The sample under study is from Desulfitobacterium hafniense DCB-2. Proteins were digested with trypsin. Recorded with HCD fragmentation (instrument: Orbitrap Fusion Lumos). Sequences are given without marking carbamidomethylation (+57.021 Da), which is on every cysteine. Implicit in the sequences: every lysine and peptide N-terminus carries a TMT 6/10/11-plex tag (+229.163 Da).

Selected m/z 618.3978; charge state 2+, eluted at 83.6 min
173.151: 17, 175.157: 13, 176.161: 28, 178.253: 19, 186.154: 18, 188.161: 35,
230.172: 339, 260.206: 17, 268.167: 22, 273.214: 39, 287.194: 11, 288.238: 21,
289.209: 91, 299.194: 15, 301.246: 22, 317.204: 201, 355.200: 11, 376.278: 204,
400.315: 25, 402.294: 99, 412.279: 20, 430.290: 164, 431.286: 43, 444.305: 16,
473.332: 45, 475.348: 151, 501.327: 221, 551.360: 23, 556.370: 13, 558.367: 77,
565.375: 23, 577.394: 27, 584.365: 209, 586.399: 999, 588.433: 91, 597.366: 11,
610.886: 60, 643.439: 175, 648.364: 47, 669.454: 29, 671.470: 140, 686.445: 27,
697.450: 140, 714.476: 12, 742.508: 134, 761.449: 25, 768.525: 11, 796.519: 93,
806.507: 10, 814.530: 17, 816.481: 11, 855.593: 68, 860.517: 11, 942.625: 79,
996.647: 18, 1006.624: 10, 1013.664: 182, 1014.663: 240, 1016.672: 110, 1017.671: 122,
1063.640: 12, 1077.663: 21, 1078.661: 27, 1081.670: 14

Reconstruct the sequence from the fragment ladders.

At charge 2+, a precursor m/z of 618.3978 gives a neutral mass of 1234.781 Da.

y series, reading in from the C-terminus, initial value water plus a proton (19.018):
y1 376.278: +357.260 = K(+229.16)
y2 475.348: +99.070 = V
y3 588.433: +113.085 = L/I
y5 806.507: +218.074 = a gap, perhaps A + M(+15.99), or M + S
Spacing between the final y ion and MH+: 429.28 = a gap, perhaps L/I + S, or T + V, after taking off the terminal +229.16

b ladder, starting at 1.007 for a proton, read from the N-terminus:
b1 317.204: +316.197 = S with the terminal +229.16
b2 430.290: +113.086 = L/I
b3 501.327: +71.037 = A
b4 648.364: +147.037 = M(+15.99)
b5 761.449: +113.085 = L/I
b6 860.517: +99.068 = V
Subtracting water and the last b ion from MH+: 357.26 = K(+229.16)

SLAM(ox)IVK matches; calculated mass 1234.772 Da. These steps cannot tell L from I.

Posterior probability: 0.99
Peak annotations: 586.40 prec-CH4SO++ | 230.17 cleaved tag | 501.33 b3 | 584.37 b4-CH4SO | 376.28 y1 | 317.20 b1 | 430.29 b2 | 475.35 y2 | 697.45 b5-CH4SO | 671.47 y4-CH4SO | 742.51 y5-CH4SO | 402.29 a2 | 796.52 b6-CH4SO | 588.43 y3 | 289.21 a1 | 855.59 y6-CH4SO | 648.36 b4 | 473.33 a3 | 761.45 b5 | 412.28 b2-H2O | 860.52 b6 | 806.51 y5